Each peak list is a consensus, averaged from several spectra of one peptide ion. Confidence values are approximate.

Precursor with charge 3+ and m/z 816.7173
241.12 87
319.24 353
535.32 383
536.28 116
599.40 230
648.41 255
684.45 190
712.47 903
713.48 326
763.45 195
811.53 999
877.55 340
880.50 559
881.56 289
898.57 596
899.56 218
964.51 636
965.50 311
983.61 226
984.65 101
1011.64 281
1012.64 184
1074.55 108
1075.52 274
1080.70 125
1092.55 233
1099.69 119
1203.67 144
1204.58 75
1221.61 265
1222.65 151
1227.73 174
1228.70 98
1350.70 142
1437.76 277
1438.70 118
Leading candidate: RDTEPLVSLSEEQSNDLTDGDK
Confidence: 99%
Matched intensity: 92%
Ion assignments: 811.53: b7, 712.47: b6, 964.51: y9, 898.57: b8, 880.50: b8-H2O, 535.32: y5, 319.24: y3, 877.55: y8, 713.48: b6 iso1, 965.50: y9 iso1, 1011.64: b9, 1437.76: y13, 1075.52: y10-NH3, 1221.61: y11, 648.41: y6, 1092.55: y10, 599.40: b5, 983.61: a9, 899.56: b8 iso1, 763.45: y7, 684.45: a6, 1012.64: b9 iso1, 1227.73: b11, 1222.65: y11 iso1, 1350.70: y12, 1080.70: b10-H2O, 1438.70: y13 iso1, 536.28: y5 iso1, 1074.55: y10-H2O, 1228.70: b11 iso1

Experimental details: Species: Zea mays. The technique used to fragment the peptides was HCD. Fragment m/z values are accurate only to about 0.5.